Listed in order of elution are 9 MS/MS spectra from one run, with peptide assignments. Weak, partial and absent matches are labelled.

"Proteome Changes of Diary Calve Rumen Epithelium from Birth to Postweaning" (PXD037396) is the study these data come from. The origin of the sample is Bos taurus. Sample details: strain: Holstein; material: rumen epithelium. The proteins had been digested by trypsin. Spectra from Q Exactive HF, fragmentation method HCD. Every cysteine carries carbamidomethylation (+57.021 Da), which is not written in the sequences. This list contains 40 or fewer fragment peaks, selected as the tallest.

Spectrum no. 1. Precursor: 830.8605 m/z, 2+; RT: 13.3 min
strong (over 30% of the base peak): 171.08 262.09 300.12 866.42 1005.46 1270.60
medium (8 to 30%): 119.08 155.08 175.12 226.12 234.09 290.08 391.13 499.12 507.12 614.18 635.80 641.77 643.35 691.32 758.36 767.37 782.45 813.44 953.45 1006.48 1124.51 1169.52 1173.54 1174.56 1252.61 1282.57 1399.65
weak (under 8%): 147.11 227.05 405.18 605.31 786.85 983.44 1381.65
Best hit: TCEPGYSPSYKEDK (confidence 90%)
Modifications: only the fixed ones
Intensity explained: 38%
Cleavages seen: 6 of 13
Precursor neutral mass: 1659.706 Da
Order not fixed by the main ion series: T1-C2, G5-Y6, P8-D13
Assignments: 147.11 y1, 234.09 a2, 262.09 b2, 391.13 b3, 405.18 internal PGYS, 635.80 y11^2, 691.32 y12-18^2, 866.42 y7, 953.45 y8, 1173.54 y10, 1270.60 y11, 1399.65 y12

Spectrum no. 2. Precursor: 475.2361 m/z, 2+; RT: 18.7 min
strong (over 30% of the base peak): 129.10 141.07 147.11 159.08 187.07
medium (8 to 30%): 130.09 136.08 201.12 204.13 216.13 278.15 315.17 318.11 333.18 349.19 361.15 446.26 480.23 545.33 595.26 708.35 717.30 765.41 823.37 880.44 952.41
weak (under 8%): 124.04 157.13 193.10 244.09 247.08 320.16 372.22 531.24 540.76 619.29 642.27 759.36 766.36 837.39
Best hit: KEDVEMAK (confidence 60%); or VCRAEEGK picked at isotope +1 (confidence 20%)
Different peptides fit this precursor.
Precursor neutral mass: 948.458 Da
Assignments, assuming the first: 129.10 y1-18, 130.09 y1-17, 147.11 y1, 201.12 y2-17, 349.19 y3
Probably co-isolated: GEASKEDIDMAMK, charge 3, m/z 475.55; its peaks: 187.07 b2, 278.15 y2, 480.23 y4, 595.26 y5, 717.30 b7, 823.37 y7, 952.41 y8

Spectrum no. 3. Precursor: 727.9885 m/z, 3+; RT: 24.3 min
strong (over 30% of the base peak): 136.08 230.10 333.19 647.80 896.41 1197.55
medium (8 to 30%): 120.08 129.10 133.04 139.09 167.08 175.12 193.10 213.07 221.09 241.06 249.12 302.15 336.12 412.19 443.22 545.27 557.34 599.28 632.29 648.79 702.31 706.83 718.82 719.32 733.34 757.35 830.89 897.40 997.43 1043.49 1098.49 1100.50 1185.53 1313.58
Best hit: YGDGEFTVQSTTGHCVHMR (confidence 99%)
Modifications: only the fixed ones
Intensity explained: 47%
Cleavages seen: 12 of 18
Organism: Bos taurus
Precursor neutral mass: 2180.944 Da
Order not fixed by the main ion series: Y1-G2, G4-E5, G13-H14, C15-V16, H17-M18
Assignments: 120.08 immonium F, 133.04 immonium C(cam), 136.08 immonium Y, 175.12 y1, 193.10 a2, 221.09 b2, 249.12 internal FT, 336.12 b3, 443.22 y3, 648.79 y11-17^2, 702.31 y5, 706.83 y12^2, 757.35 y13^2, 830.89 y14^2, 896.41 y7, 997.43 b9, 1098.49 y9, 1185.53 y10, 1313.58 y11

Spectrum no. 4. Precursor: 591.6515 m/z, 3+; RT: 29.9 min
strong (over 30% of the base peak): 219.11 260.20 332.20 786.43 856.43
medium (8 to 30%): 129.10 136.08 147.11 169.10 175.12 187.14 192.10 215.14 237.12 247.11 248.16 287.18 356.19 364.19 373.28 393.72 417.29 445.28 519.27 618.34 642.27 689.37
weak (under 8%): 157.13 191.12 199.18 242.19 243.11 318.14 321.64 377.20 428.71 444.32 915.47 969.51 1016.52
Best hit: YTAILNQIPSHSSSVR (confidence 60%)
Precursor neutral mass: 1771.933 Da
Assignments: 136.08 immonium Y, 175.12 y1, 237.12 a2, 247.11 b2-18, 318.14 b3-18, 356.19 internal LNQ, 428.71 y8^2, 786.43 b7-18, 856.43 y8, 969.51 y9

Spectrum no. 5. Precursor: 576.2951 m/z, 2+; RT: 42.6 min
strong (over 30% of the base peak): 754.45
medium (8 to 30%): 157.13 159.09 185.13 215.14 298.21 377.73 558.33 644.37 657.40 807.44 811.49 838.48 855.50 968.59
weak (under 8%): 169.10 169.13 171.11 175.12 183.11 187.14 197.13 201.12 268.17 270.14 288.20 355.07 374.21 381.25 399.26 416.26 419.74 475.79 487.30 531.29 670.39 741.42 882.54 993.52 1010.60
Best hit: GTWYLDQIR (confidence 90%)
Modifications: none
Intensity explained: 13%
Cleavages seen: 7 of 8
Organism: Bos taurus
Precursor neutral mass: 1150.576 Da
Order not fixed by the main ion series: G1-T2
Assignments: 159.09 immonium W, 175.12 y1, 288.20 y2, 416.26 y3, 531.29 y4, 644.37 y5, 807.44 y6, 993.52 y7

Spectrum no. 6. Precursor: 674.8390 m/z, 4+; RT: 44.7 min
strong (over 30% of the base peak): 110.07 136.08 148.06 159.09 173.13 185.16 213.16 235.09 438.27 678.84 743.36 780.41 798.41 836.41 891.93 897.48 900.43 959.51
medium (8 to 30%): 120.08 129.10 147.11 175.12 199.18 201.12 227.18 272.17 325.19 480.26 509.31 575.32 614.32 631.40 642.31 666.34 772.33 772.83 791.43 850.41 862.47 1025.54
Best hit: EIRPNSTVQWEELCRPWVSGPR (confidence 90%)
Modifications: only the fixed ones
Intensity explained: 49%
Cleavages seen: 8 of 21
Organism: Bos taurus
Precursor neutral mass: 2695.327 Da
Order not fixed by the main ion series: E1-T7, L13-G20
Assignments: 159.09 immonium W, 173.13 internal TV-28, 175.12 y1, 201.12 internal TV, 272.17 y2, 614.32 y10^2, 678.84 y11^2, 743.36 y12^2, 780.41 b7-18, 798.41 b7, 836.41 y13^2, 891.93 y14-17^2, 897.48 b8, 900.43 y14^2, 1025.54 b9

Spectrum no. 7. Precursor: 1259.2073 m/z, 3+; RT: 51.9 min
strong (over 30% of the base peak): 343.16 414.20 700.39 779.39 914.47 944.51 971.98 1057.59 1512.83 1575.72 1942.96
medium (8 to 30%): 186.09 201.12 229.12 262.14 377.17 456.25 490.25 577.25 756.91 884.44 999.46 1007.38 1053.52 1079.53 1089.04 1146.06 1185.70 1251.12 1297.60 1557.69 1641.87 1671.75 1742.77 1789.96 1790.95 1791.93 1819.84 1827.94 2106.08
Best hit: AIMMASQNLM[Oxidation]CGHQDVMVAGGMESMSNVPYVMNR (confidence 20%); or AIMM[Oxidation]ASQNLMCGHQDVMVAGGMESMSNVPYVMNR (confidence 15%); or AIMMASQNLMCGHQDVM[Oxidation]VAGGMESMSNVPYVMNR (confidence 10%); or AIM[Oxidation]MASQNLMCGHQDVMVAGGMESMSNVPYVMNR (confidence 10%)
Too few site-determining ions to place the modification firmly.
Precursor neutral mass: 3774.600 Da
Assignments, assuming the first: 779.39 y6, 1079.53 y9, 1297.60 y11, 1557.69 y13, 1742.77 y16
Probably co-isolated: DINAYNGEEPTEKLPFPIIDDK, charge 2, m/z 1259.62; its peaks: 229.12 b2, 262.14 y2, 343.16 b3, 377.17 y3, 414.20 b4, 490.25 y4, 700.39 y6, 944.51 y8, 1057.59 y9, 1185.70 y10, 1512.83 y13, 1641.87 y14, 1827.94 y16

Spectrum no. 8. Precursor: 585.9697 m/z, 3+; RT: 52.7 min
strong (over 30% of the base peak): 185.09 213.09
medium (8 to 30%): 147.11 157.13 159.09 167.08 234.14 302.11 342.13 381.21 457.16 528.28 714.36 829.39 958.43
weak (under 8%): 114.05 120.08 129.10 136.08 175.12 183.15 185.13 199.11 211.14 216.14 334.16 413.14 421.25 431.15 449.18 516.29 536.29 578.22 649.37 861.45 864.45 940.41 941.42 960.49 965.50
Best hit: ALDGSALYTGSALDFVR (confidence 90%)
Modifications: none
Intensity explained: 13%
Cleavages seen: 7 of 16
Organism: Bos taurus
Precursor neutral mass: 1754.887 Da
Order not fixed by the main ion series: A1-L2, D3-Y8, G10-A12, F15-V16
Assignments: 120.08 immonium F, 136.08 immonium Y, 157.13 a2, 175.12 y1, 185.13 b2, 421.25 y3, 536.29 y4, 649.37 y5, 864.45 y8, 965.50 y9

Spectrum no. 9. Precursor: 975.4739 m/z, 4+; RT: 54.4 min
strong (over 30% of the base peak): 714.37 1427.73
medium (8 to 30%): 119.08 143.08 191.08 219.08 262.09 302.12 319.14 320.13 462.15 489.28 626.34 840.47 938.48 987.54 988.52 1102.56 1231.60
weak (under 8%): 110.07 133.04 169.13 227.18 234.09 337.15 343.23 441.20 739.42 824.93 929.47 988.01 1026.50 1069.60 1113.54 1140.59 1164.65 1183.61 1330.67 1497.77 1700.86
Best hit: SMTCPSTGLTEDILTHIGNVASSVPVEDFTIHGGLSR (confidence 90%)
Modifications: only the fixed ones
Intensity explained: 71%
Cleavages seen: 12 of 36
Precursor neutral mass: 3897.866 Da
Order not fixed by the main ion series: S1-T3, P5-A21, S22-V24, G33-R37
Assignments: 110.07 immonium H, 133.04 immonium C(cam), 191.08 a2, 227.18 internal IL, 234.09 internal TC-28, 262.09 internal TC, 302.12 b3-18, 320.13 b3, 441.20 internal PVED, 462.15 b4-18, 489.28 y5, 626.34 y6, 714.37 y13^2, 739.42 y7, 840.47 y8, 987.54 y9, 1102.56 y10, 1140.59 y33^3, 1231.60 y11, 1330.67 y12, 1427.73 y13, 1700.86 y16